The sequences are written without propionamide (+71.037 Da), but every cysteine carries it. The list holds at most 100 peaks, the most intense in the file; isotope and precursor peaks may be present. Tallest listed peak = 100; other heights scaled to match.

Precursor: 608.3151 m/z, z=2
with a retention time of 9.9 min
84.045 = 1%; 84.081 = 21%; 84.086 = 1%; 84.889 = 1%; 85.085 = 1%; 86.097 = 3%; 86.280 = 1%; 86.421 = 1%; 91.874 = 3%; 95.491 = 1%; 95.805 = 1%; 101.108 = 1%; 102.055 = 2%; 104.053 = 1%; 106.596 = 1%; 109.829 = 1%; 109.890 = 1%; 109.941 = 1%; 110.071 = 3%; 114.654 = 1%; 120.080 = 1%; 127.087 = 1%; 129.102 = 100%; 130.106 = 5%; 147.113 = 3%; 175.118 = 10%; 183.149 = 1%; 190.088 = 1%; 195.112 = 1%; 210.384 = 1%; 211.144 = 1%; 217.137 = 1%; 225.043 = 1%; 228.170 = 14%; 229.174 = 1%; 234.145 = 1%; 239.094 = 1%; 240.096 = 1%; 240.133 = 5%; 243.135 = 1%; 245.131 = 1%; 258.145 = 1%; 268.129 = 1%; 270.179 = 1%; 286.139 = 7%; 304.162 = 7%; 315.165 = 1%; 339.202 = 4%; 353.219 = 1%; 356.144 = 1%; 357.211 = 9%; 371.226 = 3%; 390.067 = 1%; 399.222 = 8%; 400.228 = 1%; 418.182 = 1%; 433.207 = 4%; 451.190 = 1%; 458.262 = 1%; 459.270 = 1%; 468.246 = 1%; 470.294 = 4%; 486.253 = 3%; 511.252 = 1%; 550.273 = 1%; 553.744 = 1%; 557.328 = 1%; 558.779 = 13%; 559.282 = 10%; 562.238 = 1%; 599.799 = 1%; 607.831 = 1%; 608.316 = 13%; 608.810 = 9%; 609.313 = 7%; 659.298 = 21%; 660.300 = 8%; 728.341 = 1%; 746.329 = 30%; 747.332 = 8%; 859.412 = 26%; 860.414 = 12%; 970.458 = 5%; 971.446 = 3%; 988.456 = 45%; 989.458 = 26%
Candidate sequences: {"VKELSPEEER": "very high"}
Mods: none
Formula: C51H86N14O20
Calculated mass: 1214.6143 Da
Bond coverage: 8 of 9
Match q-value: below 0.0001
Organism: Homo sapiens
Measured neutral mass: 1214.616 Da
What each peak is: immonium E-H2O (84.045), immonium K-NH3 (84.081), immonium K-NH3 iso1 (85.085), immonium L/I (86.097), immonium K (101.108), immonium E (102.055), y1 (175.118), b2-NH3 (211.144), b2 (228.170), b2 iso1 (229.174), int(KE-H2O) (240.133), int(EL) (243.135), int(KE) (258.145), y2 (304.162), b3-H2O (339.202), int(KEL-H2O) (353.219), int(PEE) (356.144), b3 (357.211), int(KEL) (371.226), y3 (433.207), int(KELS) (458.262), b4 (470.294), b5 (557.328), y9(2+) (558.779), y9(2+) iso1 (559.282), prec-NH3(2+) (599.799), prec(2+) (608.316), y5 (659.298), y5 iso1 (660.300), y6 (746.329), y6 iso1 (747.332), y7 (859.412), y7 iso1 (860.414), y8 (988.456), y8 iso1 (989.458)

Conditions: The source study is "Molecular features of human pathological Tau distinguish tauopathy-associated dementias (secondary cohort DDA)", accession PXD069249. Organism: Homo sapiens. Recorded for this sample: material: brain tissue, Brodmann area 39; extract: sarkosyl-insoluble fraction; clinical group: Pick's disease. The digest was prepared with trypsin. The peptide ions were fragmented by HCD; the mass spectrometer was Q Exactive HF.